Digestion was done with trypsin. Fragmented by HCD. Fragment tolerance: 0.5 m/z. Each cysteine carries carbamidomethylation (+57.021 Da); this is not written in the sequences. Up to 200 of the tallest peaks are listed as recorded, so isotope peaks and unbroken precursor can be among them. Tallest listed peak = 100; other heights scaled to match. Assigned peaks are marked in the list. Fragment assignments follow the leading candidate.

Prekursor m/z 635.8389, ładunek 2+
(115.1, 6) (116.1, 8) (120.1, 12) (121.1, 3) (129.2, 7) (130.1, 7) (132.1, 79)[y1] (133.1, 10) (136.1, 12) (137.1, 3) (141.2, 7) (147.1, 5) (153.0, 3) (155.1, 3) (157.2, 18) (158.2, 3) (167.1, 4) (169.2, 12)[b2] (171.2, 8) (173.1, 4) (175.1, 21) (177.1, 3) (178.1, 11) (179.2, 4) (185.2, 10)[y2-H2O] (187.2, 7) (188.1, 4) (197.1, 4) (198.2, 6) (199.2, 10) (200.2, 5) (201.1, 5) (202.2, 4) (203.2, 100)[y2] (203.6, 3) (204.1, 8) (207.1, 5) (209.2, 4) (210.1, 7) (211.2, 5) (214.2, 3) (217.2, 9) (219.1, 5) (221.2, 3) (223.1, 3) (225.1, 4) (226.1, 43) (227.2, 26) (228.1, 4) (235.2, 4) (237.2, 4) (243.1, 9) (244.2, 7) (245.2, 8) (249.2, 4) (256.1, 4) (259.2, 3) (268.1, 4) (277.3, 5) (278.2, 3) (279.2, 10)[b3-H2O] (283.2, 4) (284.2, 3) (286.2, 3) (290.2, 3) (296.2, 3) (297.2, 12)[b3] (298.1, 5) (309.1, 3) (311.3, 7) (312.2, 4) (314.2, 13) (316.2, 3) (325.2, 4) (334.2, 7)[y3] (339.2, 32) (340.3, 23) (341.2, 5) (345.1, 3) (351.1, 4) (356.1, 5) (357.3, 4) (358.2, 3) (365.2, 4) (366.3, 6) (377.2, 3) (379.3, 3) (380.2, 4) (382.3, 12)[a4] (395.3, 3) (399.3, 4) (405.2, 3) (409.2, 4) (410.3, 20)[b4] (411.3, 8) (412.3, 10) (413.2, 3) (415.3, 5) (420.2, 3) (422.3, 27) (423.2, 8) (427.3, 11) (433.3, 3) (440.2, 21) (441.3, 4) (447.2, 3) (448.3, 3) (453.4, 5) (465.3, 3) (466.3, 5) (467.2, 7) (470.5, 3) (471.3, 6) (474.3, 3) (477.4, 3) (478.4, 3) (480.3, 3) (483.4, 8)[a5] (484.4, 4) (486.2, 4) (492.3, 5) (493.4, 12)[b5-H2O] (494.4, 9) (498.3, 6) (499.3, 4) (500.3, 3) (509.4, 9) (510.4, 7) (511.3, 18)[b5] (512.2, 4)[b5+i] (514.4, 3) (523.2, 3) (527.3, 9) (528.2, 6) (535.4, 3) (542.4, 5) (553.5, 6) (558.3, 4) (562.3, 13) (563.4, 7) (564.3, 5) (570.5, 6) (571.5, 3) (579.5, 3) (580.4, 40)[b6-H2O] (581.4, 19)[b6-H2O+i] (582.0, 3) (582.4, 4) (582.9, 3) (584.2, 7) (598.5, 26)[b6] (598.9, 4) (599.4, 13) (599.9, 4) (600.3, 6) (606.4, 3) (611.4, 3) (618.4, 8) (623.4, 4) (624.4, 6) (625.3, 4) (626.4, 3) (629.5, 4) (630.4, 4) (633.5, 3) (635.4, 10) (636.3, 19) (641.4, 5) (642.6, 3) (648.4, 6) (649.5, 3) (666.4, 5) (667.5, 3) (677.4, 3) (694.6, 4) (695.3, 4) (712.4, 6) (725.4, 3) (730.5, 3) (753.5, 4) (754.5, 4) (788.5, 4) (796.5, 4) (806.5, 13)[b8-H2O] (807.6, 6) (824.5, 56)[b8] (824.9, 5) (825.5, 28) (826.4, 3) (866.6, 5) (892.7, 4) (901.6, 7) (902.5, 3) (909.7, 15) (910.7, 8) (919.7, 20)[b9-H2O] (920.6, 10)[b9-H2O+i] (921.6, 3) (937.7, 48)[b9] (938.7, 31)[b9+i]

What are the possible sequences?
APQLTSPELMAL, probability 99%

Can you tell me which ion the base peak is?
m/z 203.2 is labelled y2, which refers to the last 2 residues (AL), charge 1+.